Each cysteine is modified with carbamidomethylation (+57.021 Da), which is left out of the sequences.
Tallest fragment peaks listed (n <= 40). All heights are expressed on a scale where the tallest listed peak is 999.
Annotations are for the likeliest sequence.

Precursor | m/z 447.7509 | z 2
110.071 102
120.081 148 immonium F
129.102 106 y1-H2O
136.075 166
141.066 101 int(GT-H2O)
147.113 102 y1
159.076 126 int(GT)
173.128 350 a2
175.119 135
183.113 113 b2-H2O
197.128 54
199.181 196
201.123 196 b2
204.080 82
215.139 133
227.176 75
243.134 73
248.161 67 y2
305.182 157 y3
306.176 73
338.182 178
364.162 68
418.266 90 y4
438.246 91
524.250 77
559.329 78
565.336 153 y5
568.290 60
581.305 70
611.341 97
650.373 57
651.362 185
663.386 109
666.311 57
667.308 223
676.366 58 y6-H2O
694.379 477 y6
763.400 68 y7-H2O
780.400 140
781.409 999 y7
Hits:
1) ISEFLGTK | 99%
Modified residues: none
Matched intensity: 56%
Bonds covered: 7 of 7
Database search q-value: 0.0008
Neutral mass: 893.487 Da
Order not fixed by the main ion series: none

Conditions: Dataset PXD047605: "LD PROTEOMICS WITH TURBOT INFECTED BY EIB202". The analysed material came from Scophthalmus maximus. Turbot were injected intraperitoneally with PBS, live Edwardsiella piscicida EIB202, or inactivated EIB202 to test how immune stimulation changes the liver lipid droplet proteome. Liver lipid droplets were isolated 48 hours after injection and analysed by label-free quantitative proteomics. Sample details: material: liver lipid droplets; time: 48 hours post-injection; treatment: PBS injection (control). The protease here was trypsin. Spectra were acquired by HCD fragmentation; the instrument was Q Exactive HF.